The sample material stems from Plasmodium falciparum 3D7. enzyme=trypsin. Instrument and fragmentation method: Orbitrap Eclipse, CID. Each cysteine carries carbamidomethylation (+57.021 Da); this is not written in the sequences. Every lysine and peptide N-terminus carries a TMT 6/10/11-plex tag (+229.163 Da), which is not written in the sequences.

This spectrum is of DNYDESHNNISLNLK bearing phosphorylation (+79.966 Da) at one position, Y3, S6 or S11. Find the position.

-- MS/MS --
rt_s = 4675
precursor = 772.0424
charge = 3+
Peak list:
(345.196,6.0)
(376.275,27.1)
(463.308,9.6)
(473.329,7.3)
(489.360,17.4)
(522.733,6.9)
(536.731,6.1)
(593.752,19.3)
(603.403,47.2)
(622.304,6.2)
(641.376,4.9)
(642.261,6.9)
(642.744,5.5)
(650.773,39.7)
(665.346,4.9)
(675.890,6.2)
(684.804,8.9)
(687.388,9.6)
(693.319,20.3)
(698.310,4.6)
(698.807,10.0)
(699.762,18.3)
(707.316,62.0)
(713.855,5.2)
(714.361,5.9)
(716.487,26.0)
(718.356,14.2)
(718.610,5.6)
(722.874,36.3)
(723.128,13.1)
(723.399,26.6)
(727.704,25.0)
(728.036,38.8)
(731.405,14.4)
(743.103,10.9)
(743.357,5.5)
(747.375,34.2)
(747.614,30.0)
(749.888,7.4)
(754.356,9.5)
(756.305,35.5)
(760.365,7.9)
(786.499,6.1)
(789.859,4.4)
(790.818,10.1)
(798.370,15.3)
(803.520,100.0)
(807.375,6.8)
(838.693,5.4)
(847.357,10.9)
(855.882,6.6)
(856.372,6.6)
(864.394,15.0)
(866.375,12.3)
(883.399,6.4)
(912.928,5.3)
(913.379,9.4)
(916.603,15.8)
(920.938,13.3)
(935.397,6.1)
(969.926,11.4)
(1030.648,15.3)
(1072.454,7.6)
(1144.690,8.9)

A modification at S6 accounts for b3 at 622.304 and b5 at 866.375, whereas one at Y3 does not. Looking at b9^2+ at 699.762, b10^2+ at 756.305 and y5 at 803.520, the match is with S6, not with S11. Answer: S6 (DNYDES[+79.9663]HNNISLNLK).

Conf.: 0.99
Labelled peaks:
- 345.196: b1
- 376.275: y1
- 489.360: y2
- 536.731: b7-H3PO4^2+
- 593.752: b8-H3PO4^2+
- 603.403: y3
- 622.304: b3
- 641.376: y9^2+
- 642.744: b8^2+
- 650.773: b9-H3PO4^2+
- 675.890: y10-H3PO4^2+
- 699.762: b9^2+
- 707.316: b10-H3PO4^2+
- 716.487: y4
- 756.305: b10^2+
- 786.499: y5-NH3
- 790.818: b11-H2O^2+
- 803.520: y5
- 807.375: b12-H3PO4^2+
- 847.357: b12-H2O^2+
- 864.394: b13-H3PO4^2+
- 866.375: b5
- 913.379: b13^2+
- 916.603: y6
- 920.938: b14-H3PO4^2+
- 935.397: b6-H3PO4
- 969.926: b14^2+
- 1030.648: y7
- 1072.454: b7-H3PO4
- 1144.690: y8